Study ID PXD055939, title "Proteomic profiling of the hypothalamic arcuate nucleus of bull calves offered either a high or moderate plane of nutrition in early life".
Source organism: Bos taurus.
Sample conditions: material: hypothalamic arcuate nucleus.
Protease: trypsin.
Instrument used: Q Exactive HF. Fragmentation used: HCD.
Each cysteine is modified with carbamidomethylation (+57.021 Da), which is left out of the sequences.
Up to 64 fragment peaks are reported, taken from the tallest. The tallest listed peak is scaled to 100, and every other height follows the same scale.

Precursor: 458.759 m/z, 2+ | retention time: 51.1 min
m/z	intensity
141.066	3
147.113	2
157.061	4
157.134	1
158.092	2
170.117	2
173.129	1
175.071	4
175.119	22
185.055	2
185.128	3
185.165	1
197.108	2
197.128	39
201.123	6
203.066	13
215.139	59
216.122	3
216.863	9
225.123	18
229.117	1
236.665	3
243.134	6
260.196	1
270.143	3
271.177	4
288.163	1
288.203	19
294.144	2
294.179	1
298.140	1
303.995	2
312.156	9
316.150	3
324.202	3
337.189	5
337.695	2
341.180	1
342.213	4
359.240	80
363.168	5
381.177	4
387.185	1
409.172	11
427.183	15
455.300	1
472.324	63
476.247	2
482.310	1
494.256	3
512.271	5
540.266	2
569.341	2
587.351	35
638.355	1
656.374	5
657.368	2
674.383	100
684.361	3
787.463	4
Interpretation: ELSDIALR
Probability: 99%
Molecular formula: C39H69N11O14
Calculated monoisotopic mass: 915.5025 Da
Intensity explained: 80%
Bond coverage: 7 of 7
Taxon: Bos taurus
Neutral mass: 915.503 Da
Ions assigned:
m/z 157.134: int IA-CO
m/z 158.092: y1-NH3
m/z 173.129: int LS-CO
m/z 175.071: int SD-CO
m/z 175.119: y1
m/z 185.055: int SD-H2O
m/z 185.128: int IA
m/z 201.123: int LS
m/z 203.066: int SD
m/z 215.139: a2
m/z 225.123: b2-H2O
m/z 229.117: int DI
m/z 236.665: y4 2+
m/z 243.134: b2
m/z 271.177: y2-NH3
m/z 288.203: y2
m/z 294.179: y5 2+
m/z 298.140: int LSD-H2O
m/z 312.156: b3-H2O
m/z 316.150: int LSD
m/z 337.695: y6 2+
m/z 342.213: y3-NH3
m/z 359.240: y3
m/z 387.185: int SDIA
m/z 427.183: b4-H2O
m/z 455.300: y4-NH3
m/z 472.324: y4
m/z 540.266: b5-H2O
m/z 569.341: y5-H2O
m/z 587.351: y5
m/z 656.374: y6-H2O
m/z 674.383: y6
m/z 787.463: y7